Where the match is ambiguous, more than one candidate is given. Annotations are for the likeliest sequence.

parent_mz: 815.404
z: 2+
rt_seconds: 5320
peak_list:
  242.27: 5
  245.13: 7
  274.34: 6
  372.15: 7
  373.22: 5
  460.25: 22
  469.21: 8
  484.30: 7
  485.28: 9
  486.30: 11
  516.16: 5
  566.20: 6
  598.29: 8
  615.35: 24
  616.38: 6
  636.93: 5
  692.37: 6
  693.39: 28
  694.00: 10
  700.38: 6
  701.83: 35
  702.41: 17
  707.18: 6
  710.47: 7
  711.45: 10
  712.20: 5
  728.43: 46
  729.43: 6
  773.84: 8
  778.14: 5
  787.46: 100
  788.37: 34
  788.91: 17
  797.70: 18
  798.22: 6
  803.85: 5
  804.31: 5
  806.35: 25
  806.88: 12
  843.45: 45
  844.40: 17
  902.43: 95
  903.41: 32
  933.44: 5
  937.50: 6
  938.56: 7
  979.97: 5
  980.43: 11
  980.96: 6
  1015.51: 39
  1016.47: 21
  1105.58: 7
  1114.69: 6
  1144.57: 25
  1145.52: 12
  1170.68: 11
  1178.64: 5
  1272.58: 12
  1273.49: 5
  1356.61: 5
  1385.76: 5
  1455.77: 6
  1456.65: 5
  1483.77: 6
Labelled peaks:
y2 +VR: 274.34
y4 +GE: 460.25
y7 +PTE: 787.46
y8 +D: 902.43
y9 +L: 1015.51
y10 +E: 1144.57
y11 +Q: 1272.58
y11++: 636.93
y12 +L: 1385.76
y12++: 693.39
b2 +LM: 245.13
b4 +LQ: 486.30
b5 +E: 615.35
b6 +L: 728.43
b7 +D: 843.45
b10 +PTE: 1170.68
b12 +GE: 1356.61
b13 +V: 1455.77
b4-NH3: 469.21
b5-NH3: 598.29
b6-H2O: 710.47
b6-NH3: 711.45
a6: 700.38
p-H2O++: 806.35
b5 iso1: 616.38
b6 iso1: 729.43
y7 iso1: 788.37
b7 iso1: 844.40
y8 iso1: 903.41
y9 iso1: 1016.47
y10 iso1: 1145.52
y11 iso1: 1273.49
b13 iso1: 1456.65
Ranking:
1. LMLQELDPTEGEVR, probability 0.99
Mods: none
Formula: C69H116N18O25S
Theoretical neutral mass: 1628.8080 Da
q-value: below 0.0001
From protein: ATP-dependent transporter ycf16 (AB1Y20_014080, A0AB34IGX6)
Precursor neutral mass: 1628.793 Da
Residues the ladder does not order: L1-M2, P8-E10, G11-E12

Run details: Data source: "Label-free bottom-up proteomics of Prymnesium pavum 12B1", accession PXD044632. Sample from Prymnesium parvum. Sample conditions: strain: 12B1; material: lyophilized cell pellet; extract: tryptic peptides (urea/SDS lysate). Proteolysis: trypsin. Setup: Orbitrap Fusion, CID. Fragments were measured at unit resolution, so match them within 0.5 m/z.